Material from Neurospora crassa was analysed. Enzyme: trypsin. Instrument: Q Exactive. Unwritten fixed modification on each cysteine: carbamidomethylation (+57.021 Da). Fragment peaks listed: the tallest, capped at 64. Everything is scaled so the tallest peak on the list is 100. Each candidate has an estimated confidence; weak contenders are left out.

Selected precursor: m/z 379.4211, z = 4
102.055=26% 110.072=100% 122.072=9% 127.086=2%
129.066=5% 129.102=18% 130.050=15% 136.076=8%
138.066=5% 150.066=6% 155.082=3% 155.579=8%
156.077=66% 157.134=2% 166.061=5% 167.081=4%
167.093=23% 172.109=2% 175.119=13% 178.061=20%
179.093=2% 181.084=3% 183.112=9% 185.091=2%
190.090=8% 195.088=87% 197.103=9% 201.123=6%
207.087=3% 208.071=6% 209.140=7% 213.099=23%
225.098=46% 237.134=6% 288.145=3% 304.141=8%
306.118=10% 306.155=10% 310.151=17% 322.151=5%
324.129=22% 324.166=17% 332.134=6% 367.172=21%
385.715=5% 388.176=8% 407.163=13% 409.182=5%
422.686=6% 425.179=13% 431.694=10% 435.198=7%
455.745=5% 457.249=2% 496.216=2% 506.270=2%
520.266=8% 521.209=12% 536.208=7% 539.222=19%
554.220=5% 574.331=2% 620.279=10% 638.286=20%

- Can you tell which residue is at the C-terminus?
  Histidine, written H.

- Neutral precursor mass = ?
  That works out to 1513.655 Da: (m/z − 1.00728) × 4.

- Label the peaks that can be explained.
  y1 156.077; y2 213.099; y3 310.151; y3++ 155.579; y4 367.172; y6 539.222; y7 638.286; y8++ 388.176; y9++ 431.694; b2 195.088; b3 324.129; b4 425.179; b5 554.220; y1-H2O 138.066; y6-H2O 521.209; y7-H2O 620.279; y9-H2O++ 422.686; b3-H2O 306.118; b4-H2O 407.163; b5-H2O 536.208; a2 167.093; int GP-CO 127.086; int GP 155.082; int SH-CO 197.103; int SH-H2O 207.087; int HV-CO 209.140; int SH 225.098; int HV 237.134; int VSH-H2O 306.155; int VSH 324.166; int HVGD 409.182; imm E 102.055; imm H 110.072

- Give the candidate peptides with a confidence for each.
  GHETEVSHVGDGPGH
Assignment confidence: very high, 99%

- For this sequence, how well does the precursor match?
  The theoretical value, m/z 379.4209, yields a relative error of +0.5 ppm.

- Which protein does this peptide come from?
  Uncharacterized protein (NCU07503, Q7SG39), residues 156 to 170.